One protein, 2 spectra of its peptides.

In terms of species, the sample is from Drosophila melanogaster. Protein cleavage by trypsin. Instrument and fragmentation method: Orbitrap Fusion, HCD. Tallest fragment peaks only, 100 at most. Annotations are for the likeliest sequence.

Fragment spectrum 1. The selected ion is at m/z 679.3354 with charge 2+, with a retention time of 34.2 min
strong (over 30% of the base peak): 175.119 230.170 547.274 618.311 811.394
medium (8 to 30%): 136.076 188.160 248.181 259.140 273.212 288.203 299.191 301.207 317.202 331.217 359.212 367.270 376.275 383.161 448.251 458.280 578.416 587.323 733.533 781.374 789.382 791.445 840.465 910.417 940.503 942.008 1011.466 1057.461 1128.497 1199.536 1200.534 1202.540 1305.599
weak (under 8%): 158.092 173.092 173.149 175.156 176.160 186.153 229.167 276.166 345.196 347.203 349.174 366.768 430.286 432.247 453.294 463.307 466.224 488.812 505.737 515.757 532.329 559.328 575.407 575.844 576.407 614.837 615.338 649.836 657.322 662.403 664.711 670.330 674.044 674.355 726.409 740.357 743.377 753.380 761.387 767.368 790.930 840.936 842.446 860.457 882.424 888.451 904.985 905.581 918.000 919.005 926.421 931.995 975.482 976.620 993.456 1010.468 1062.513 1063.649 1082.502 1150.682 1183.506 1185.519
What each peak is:
175.119: y1 +R
276.166: y2 +T
347.203: y3 +A
448.251: y4 +T
740.357: y6 +YE
811.394: y7 +A
926.421: y8 +D
1057.461: y9 +M
301.207: b1 +[TMT6plex]-A
432.247: b2 +M
547.274: b3 +D
618.311: b4 +A
781.374: b5 +Y
910.417: b6 +E
1011.466: b7 +T
1082.502: b8 +A
158.092: y1-17
259.140: y2-17
993.456: b7-18
273.212: a1
753.380: a5
882.424: a6
670.330: parent-18^2+
136.076: imm(Y)
230.170: intact tag
Sequence: [TMT6plex]-AMDAYETATR (0.99)

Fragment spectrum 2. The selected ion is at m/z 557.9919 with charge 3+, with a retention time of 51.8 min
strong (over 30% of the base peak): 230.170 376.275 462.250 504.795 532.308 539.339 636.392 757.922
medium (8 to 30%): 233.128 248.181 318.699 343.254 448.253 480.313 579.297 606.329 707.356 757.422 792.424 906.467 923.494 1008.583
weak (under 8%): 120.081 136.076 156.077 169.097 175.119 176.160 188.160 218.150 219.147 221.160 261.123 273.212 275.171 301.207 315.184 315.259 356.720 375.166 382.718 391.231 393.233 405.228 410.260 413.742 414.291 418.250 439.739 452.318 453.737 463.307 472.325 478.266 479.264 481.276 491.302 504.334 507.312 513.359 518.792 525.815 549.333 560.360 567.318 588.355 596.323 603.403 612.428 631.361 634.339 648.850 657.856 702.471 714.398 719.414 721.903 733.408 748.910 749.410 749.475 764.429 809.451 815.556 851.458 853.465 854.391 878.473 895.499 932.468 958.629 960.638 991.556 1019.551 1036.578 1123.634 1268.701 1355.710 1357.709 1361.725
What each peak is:
376.275: y1 +K[TMT6plex]
539.339: y2 +Y
636.392: y3 +P
318.699: y3^2+
749.475: y4 +I
1123.634: y7 +PYN
393.233: b1 +[TMT6plex]-Y
549.333: b2 +R
275.171: b2^2+
809.451: b4 +PY
405.228: b4^2+
923.494: b5 +N
462.250: b5^2+
1036.578: b6 +I
518.792: b6^2+
567.318: b7^2+ +P
648.850: b8^2+ +Y
532.308: b2-17
315.184: b3-17^2+
792.424: b4-17
906.467: b5-17
453.737: b5-17^2+
1019.551: b6-17
895.499: a5
1008.583: a6
233.128: int PY-28
261.123: int PY
375.166: int PYN
136.076: imm(Y)
230.170: intact tag
Sequence: [TMT6plex]-YRPYNIPYK[TMT6plex] (0.99)

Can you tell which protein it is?
Intermembrane lipid transfer protein Vps13 (Vps13, A1Z713).